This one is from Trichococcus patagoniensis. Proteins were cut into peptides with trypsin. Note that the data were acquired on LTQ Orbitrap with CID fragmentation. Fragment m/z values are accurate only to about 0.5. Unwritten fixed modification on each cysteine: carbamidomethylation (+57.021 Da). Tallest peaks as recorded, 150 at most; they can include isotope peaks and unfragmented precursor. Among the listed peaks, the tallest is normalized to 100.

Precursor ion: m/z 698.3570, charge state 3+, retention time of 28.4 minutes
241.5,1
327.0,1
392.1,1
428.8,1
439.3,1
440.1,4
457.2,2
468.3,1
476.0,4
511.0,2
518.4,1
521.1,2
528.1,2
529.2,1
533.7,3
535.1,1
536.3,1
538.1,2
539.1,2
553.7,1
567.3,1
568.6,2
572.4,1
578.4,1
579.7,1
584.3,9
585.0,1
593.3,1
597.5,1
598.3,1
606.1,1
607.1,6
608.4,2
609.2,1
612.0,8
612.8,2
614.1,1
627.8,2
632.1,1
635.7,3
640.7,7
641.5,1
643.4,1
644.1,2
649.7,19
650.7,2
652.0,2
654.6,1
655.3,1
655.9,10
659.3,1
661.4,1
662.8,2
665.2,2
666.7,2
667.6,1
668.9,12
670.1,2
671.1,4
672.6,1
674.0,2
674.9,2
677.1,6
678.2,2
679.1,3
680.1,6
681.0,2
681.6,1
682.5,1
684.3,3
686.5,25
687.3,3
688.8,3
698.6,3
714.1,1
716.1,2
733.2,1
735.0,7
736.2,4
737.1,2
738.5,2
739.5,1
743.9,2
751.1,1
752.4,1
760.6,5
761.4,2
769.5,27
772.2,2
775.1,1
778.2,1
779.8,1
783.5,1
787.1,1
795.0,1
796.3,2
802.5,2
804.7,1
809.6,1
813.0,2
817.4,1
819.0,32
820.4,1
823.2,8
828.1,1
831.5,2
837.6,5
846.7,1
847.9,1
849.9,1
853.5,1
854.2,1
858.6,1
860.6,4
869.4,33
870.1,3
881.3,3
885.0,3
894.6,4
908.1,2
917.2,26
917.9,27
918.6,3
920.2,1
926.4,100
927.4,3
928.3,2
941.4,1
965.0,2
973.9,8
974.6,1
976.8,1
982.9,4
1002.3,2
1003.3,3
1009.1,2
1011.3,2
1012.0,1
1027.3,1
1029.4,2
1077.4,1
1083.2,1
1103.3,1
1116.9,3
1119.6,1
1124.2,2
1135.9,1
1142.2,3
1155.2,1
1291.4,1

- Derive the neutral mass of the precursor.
  Mass (neutral) 2092.049 Da, computed as (m/z − 1.00728) × 3.

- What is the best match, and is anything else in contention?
  AGINTVQELTDKSEAEM[+15.9949]IK, confident, 99%

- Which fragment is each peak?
  440.1 b5-NH3; 457.2 b5; 533.7 y9²⁺; 538.1 b6-H2O; 584.3 y10²⁺; 607.1 y5; 635.7 b12²⁺; 640.7 y11²⁺; 655.9 y17³⁺; 668.9 y18-H2O³⁺ or y18-NH3³⁺; 684.3 b7; 736.2 y6; 737.1 y6+i; 769.5 y13²⁺; 819.0 y14²⁺; 823.2 y7; 869.4 y15²⁺; 917.2 b17²⁺ or y16-H2O²⁺; 926.4 b9 or y16²⁺; 982.9 y17²⁺